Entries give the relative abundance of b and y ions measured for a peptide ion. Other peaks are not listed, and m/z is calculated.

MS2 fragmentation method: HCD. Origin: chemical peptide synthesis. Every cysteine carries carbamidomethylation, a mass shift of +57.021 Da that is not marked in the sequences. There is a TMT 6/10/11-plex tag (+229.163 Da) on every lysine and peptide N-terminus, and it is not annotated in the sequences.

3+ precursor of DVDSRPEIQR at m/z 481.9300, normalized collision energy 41
443.249(100) [y7++]
559.292(92) [b3]
642.357(78) [y5]
175.119(45) [y1]
345.197(40) [b1]
416.262(34) [y3]
444.266(25) [b2]
514.764(23) [b7++]
321.682(17) [y5++]
500.762(15) [y8++]
545.304(15) [y4]
401.716(8) [b5++]
550.296(7) [y9++]
303.178(6) [y2]
646.325(6) [b4]
399.733(4) [y6++]
635.335(3) [b9++]
450.243(2) [b6++]
571.306(2) [b8++]

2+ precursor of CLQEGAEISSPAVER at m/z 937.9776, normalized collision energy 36
390.201(100) [b1]
1017.487(69) [b7]
1115.569(67) [y11]
175.119(64) [y1]
503.285(45) [b2]
631.344(45) [b3]
1244.612(40) [y12]
1485.754(38) [y14]
760.386(36) [b4]
858.468(35) [y8]
888.445(35) [b6]
571.320(31) [y5]
1130.571(31) [b8]
1372.670(27) [y13]
745.384(25) [y7]
817.408(25) [b5]
1217.603(22) [b9]
1700.836(20) [b14]
658.352(18) [y6]
987.511(11) [y9]
1058.548(11) [y10]
1304.635(11) [b10]
304.162(7) [y2]

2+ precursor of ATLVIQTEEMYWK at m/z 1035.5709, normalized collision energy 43
515.339(100) [b3]
614.407(89) [b4]
402.255(80) [b2]
376.276(48) [y1]
301.207(44) [b1]
562.355(34) [y2]
727.492(26) [b5]
725.418(21) [y3]
855.550(18) [b6]
1214.683(8) [b9]
856.459(7) [y4]
956.598(5) [b7]
985.501(5) [y5]
1085.640(5) [b8]

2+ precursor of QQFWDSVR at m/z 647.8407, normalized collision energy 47
175.119(100) [y1]
361.219(84) [y3]
486.287(66) [b2]
358.229(63) [b1]
633.356(25) [b3]
934.462(14) [b5]
274.187(10) [y2]
476.246(8) [y4]
662.326(6) [y5]
809.394(4) [y6]
819.435(3) [b4]
937.453(2) [y7]
1021.494(1) [b6]

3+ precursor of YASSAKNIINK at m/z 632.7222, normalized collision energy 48
393.234(100) [b1]
376.276(74) [y1]
490.319(61) [y2]
464.271(57) [b2]
638.335(46) [b4]
590.840(45) [b7++]
551.303(43) [b3]
603.403(35) [y3]
709.372(27) [b5]
533.818(20) [b6++]
830.530(15) [y5]
716.487(10) [y4]

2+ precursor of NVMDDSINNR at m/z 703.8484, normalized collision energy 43
603.321(100) [y5]
344.213(92) [b1]
804.376(60) [b5]
175.119(58) [y1]
443.282(54) [b2]
718.348(38) [y6]
891.408(33) [b6]
689.349(32) [b4]
574.322(24) [b3]
289.162(17) [y2]
403.205(14) [y3]
516.289(8) [y4]
833.375(8) [y7]
964.415(7) [y8]
1118.535(3) [b8]

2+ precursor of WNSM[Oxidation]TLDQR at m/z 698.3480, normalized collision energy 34
303.178(100) [y2]
175.119(8) [y1]
416.250(6) [b1]
1093.519(4) [b7]
530.292(3) [b2]
531.289(3) [y4]
617.324(3) [b3]
632.336(1) [y5]

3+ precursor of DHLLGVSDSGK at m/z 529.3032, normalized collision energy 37
482.256(100) [b2]
722.388(43) [y5]
520.329(42) [y3]
595.340(37) [b3]
383.226(32) [b5++]
433.297(24) [y2]
298.174(23) [b3++]
635.356(22) [y4]
765.446(18) [b5]
241.632(16) [b2++]
878.478(13) [y7]
345.197(12) [b1]
376.276(12) [y1]
354.716(8) [b4++]
708.424(8) [b4]
821.457(4) [y6]
260.668(2) [y3++]
864.514(2) [b6]
991.562(2) [y8]
432.761(1) [b6++]
476.277(1) [b7++]
533.790(1) [b8++]

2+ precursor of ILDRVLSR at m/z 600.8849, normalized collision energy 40
571.365(100) [b3]
175.119(59) [y1]
343.254(36) [b1]
474.303(28) [y4]
630.405(23) [y5]
364.237(20) [b4++]
456.338(18) [b2]
513.829(18) [b7++]
315.706(13) [y5++]
262.151(9) [y2]
375.235(7) [y3]
470.313(7) [b6++]
727.466(6) [b4]
413.771(5) [b5++]
429.761(3) [y7++]
826.535(3) [b5]
858.516(3) [y7]
939.619(3) [b6]

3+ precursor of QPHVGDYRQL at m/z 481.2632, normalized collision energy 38
358.229(100) [b1]
579.325(71) [y4]
296.674(55) [b3++]
751.373(42) [y6]
592.340(31) [b3]
850.442(23) [y7]
455.282(18) [b2]
432.232(12) [b6++]
694.352(6) [y5]
260.160(3) [y2]
346.208(3) [b4++]
374.719(3) [b5++]
416.262(3) [y3]
132.102(2) [y1]
494.254(2) [y8++]
542.780(2) [y9++]
987.501(2) [y8]
513.764(1) [b7++]
591.815(1) [b8++]

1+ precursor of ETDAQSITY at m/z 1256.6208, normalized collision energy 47
575.287(100) [b3]
359.213(32) [b1]
646.325(14) [b4]
460.260(12) [b2]
774.383(7) [b5]
182.081(1) [y1]
861.415(1) [b6]

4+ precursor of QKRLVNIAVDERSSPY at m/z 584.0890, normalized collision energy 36
461.306(100) [b8+++]
532.671(96) [b10+++]
599.395(87) [b6++]
279.134(84) [y2]
399.933(80) [b6+++]
738.342(73) [y6]
691.456(51) [b8++]
437.627(48) [b7+++]
853.369(46) [y7]
685.741(44) [b14+++]
655.937(39) [b7++]
798.503(39) [b10++]
952.437(35) [y8]
1023.474(20) [y9]
494.329(13) [b9+++]
291.201(12) [b3+++]
609.299(12) [y5]
182.081(11) [y1]
627.719(11) [b12+++]
575.686(8) [b11+++]
542.374(7) [b5++]
740.990(7) [b9++]
366.166(6) [y3]
358.247(5) [b2++]
656.730(5) [b13+++]
863.025(5) [b11++]
361.918(4) [b5+++]
436.298(4) [b3++]
328.895(3) [b4+++]
1136.558(3) [y10]

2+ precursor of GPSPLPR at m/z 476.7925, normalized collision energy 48
471.276(100) [b3]
175.119(34) [y1]
287.192(30) [b1]
272.172(25) [y2]
482.309(12) [y4]
681.413(7) [b5]
666.393(6) [y6]
569.341(4) [y5]
384.244(3) [b2]
568.329(3) [b4]
385.256(2) [y3]
241.658(1) [y4++]

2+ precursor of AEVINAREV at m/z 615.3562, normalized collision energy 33
492.295(100) [b7++]
529.318(54) [b3]
642.402(50) [b4]
556.817(48) [b8++]
430.250(43) [b2]
756.445(36) [b5]
800.462(35) [y7]
301.207(33) [b1]
929.505(27) [y8]
701.394(21) [y6]
827.482(19) [b6]
588.310(8) [y5]
474.267(6) [y4]
118.086(4) [y1]